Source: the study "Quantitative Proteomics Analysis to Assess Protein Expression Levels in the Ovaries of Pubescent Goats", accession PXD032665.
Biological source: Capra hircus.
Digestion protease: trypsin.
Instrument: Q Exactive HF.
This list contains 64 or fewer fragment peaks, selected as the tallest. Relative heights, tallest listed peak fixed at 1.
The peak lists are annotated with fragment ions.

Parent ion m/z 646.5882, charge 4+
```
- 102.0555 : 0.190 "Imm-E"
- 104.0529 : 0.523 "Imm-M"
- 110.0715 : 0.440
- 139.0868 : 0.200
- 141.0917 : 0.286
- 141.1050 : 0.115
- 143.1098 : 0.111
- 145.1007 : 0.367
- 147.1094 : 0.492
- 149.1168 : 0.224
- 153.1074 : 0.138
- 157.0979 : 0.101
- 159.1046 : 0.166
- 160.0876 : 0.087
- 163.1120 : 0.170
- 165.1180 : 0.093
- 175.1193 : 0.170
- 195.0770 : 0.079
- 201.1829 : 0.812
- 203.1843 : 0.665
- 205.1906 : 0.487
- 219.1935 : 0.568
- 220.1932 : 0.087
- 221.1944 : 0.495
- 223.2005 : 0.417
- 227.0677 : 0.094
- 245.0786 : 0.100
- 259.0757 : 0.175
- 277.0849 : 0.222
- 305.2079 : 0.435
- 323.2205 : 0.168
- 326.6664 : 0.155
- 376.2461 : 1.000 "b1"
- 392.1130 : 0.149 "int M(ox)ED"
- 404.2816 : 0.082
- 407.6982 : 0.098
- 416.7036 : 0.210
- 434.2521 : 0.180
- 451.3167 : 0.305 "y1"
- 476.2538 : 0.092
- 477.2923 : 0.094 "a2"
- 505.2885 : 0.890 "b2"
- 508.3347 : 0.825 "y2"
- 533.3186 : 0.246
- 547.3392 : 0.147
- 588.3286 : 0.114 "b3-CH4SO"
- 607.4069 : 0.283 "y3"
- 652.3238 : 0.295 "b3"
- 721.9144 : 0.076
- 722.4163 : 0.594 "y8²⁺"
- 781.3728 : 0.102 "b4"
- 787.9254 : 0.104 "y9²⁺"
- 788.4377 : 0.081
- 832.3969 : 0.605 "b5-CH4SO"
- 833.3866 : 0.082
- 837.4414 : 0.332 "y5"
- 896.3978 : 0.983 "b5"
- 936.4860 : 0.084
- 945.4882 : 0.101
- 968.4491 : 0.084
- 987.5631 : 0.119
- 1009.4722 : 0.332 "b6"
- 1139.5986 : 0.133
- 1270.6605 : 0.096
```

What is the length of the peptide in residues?
Length: 15 residues.

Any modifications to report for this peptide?
Yes, namely an iTRAQ 8-plex tag on the N-terminus, oxidation on M3, an iTRAQ 8-plex tag on K10 and an iTRAQ 8-plex tag on K15.

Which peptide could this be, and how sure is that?
  (itraq8)-AEM(ox)EDLMSSK(itraq8)DDVGK(itraq8), very high, 99%

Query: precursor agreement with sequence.
The calculated m/z is 646.5907, so the error is -3.8 ppm.

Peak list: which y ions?
y1, y2, y3, y5, y8 and y9.